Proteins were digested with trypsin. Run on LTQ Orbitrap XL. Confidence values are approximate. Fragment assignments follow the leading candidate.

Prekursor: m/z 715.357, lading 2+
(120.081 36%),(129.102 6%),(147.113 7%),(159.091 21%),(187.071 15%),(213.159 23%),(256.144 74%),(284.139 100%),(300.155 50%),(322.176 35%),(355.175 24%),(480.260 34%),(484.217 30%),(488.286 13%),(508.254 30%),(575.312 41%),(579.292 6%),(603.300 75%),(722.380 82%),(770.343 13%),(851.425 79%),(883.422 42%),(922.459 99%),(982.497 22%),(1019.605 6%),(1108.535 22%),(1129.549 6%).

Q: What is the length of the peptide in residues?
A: It contains 13 residues.

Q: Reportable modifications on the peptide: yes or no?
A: Yes, the peptide is modified: cyclisation to pyroglutamate on the N-terminus.

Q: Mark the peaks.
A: y1 (147.113), y5 (488.286), y6 (575.312), y7 (722.380), y8 (851.425), y9 (922.459), y10 (1108.535), y11²⁺ (603.300), b3 (322.176), b4 (508.254), b5 (579.292), y1-H2O (129.102), a4 (480.260), int PW-CO (256.144), int PW (284.139), int PWA (355.175), int PWAE (484.217), imm(F) (120.081), imm(W) (159.091)

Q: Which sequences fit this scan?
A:
1) [Gln->pyro-Glu]-QLPWAEFSGGQVK, 99%

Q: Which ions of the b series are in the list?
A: b3, b4 and b5.

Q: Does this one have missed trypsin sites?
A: Zero missed sites.

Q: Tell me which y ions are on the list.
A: y1, y5, y6, y7, y8, y9, y10 and y11.